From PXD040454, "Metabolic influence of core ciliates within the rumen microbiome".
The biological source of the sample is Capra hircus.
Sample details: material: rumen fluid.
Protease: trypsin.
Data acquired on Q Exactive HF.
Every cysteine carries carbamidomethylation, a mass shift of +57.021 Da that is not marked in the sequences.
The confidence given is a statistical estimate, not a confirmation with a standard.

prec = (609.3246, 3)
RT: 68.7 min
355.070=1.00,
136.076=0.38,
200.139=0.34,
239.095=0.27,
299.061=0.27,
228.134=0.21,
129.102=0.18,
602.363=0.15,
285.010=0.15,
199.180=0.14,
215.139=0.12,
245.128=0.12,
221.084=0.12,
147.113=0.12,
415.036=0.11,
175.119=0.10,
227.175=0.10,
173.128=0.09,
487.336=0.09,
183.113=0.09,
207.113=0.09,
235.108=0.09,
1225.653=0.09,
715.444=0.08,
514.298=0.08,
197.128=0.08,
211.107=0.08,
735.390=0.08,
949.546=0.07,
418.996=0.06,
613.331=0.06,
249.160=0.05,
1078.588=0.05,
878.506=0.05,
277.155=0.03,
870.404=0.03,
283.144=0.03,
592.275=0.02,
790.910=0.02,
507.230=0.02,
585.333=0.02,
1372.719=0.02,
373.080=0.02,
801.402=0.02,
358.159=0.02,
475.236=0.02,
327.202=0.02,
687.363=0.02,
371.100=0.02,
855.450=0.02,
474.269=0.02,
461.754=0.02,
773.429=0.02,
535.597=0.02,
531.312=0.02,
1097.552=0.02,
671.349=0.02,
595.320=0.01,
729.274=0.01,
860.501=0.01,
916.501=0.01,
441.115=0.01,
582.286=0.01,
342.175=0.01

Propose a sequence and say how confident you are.
NLEPFFEAYLN[Deamidated]ALRK (0.99)

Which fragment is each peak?
136.08 imm Y, 200.14 a2, 228.13 b2, 129.10 y1-H2O, 602.36 y5, 147.11 y1, 487.34 y4, 1225.65 y10, 715.44 y6, 211.11 b2-NH3, 735.39 y12++, 949.55 y8, 613.33 y10++, 1078.59 y9, 878.51 y7, 592.28 int PFFEA, 790.91 y13-H2O++, 585.33 y5-NH3, 1372.72 y11